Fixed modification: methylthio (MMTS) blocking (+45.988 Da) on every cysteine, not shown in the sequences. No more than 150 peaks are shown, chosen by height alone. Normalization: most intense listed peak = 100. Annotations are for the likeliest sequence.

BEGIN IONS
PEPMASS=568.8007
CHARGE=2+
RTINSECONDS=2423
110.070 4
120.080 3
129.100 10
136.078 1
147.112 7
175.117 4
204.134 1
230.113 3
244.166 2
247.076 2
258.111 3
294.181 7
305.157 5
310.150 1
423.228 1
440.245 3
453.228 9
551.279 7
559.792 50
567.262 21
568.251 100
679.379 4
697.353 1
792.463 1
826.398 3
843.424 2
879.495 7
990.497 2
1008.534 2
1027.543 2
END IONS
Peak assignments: 559.792 (precursor-H2O++), 551.279 (y4+), 879.495 (y7+), 147.112 (y1+), 294.181 (y2+), 679.379 (y5+), 826.398 (b7-NH3+), 230.113 (a2+), 120.080 (imm F), 258.111 (b2+), 440.245 (y7++), 1008.534 (y8+), 843.424 (b7+), 990.497 (b8+), 792.463 (y6+), 697.353 (b6-NH3+), 423.228 (y3+)
Top hit: QESLKQEFK - 99%
PTMs: none
Precursor mass error: -0.4 ppm
Share of listed intensity explained: 40%
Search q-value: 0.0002
Source protein: F-BAR domain-containing protein (HPBE_LOCUS9834, A0A3P7ZEG5)
Protein positions: 198-206

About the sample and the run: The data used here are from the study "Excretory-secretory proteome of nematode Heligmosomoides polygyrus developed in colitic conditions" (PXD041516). Species of origin: Heligmosomoides polygyrus bakeri. The study compares the excretory-secretory proteins of Heligmosomoides polygyrus bakeri fourth-stage larvae, males and females, that developed in mice with dextran sulphate sodium-induced colitis or in untreated control mice. Larvae were collected six days after infection, cultured by sex, and their secreted proteins identified by LC-MS/MS. Recorded for this sample: material: excretory-secretory products; time: L4 stage (6 days post infection). Digestion enzyme: trypsin. Instrument: LTQ Orbitrap Elite.